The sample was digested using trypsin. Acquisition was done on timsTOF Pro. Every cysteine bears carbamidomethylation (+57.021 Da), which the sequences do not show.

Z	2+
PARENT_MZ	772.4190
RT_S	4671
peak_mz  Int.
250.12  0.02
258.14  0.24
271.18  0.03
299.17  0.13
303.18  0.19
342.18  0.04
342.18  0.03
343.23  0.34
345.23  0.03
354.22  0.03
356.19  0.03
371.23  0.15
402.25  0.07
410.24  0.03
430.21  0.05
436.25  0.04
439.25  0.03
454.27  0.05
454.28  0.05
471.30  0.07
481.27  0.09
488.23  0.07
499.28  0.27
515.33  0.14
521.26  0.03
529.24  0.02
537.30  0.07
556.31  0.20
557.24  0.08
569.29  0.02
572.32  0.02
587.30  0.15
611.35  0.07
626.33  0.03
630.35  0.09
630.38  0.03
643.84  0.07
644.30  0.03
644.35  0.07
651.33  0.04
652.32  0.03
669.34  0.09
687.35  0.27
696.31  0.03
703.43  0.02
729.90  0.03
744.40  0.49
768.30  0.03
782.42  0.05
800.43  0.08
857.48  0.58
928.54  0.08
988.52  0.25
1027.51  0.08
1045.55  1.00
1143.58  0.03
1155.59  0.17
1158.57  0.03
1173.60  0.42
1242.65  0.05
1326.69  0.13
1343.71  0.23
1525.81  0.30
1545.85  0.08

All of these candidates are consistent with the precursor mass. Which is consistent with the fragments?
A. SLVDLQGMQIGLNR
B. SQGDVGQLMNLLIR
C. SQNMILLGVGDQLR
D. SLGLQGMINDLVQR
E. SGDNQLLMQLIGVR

Result: D, SLGLQGMINDLVQR.

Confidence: almost certain
Explained peaks: b3 258.14, int. GLQ 299.17, y2 303.18, a4 343.23, int. GLQG 356.19, b4 371.23, y3 402.25, int. LQGM 430.21, b5-H2O 481.27, b5 499.28, y4 515.33, b6 556.31, y10++ 587.30, y5 630.35, y11++ 643.84, y11++ M+1 644.35, b7-H2O 669.34, b7 687.35, y6 744.40, b8-H2O 782.42, b8 800.43, y7 857.48, y8 988.52, y9 1045.55, y10-H2O 1155.59, y10 1173.60, y12-NH3 1326.69, y12 1343.71